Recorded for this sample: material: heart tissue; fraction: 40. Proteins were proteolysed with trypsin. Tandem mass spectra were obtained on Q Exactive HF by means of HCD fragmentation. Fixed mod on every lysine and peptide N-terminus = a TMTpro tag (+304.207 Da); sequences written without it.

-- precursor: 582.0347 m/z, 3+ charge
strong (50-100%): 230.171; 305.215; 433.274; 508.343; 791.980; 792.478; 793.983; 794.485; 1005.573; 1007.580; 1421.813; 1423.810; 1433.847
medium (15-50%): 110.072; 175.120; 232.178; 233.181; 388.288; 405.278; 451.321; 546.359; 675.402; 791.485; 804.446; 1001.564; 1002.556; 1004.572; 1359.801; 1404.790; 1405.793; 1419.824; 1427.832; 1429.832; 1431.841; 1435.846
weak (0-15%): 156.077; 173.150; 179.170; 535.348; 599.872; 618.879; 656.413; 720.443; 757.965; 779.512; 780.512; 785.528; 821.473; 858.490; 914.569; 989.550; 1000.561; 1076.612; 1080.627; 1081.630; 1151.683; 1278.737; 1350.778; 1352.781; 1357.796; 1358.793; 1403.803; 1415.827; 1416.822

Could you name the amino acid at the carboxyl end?
Lysine, written K.

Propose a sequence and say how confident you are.
QLEEKGK, near certain

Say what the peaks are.
451.321 y1; 508.343 y2; 535.348 y4^2; 599.872 y5^2; 656.413 y6^2; 433.274 b1; 546.359 b2; 675.402 b3; 804.446 b4; 618.879 b5^2; 405.278 a1; 305.215 tag ion

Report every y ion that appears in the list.
y1, y2, y4, y5 and y6.

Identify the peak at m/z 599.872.
Identity of m/z 599.872: y5^2 - the last 5 residues (EEKGK), charge 2+.

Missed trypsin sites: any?
1 in total, after K5.

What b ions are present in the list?
b1, b2, b3, b4 and b5.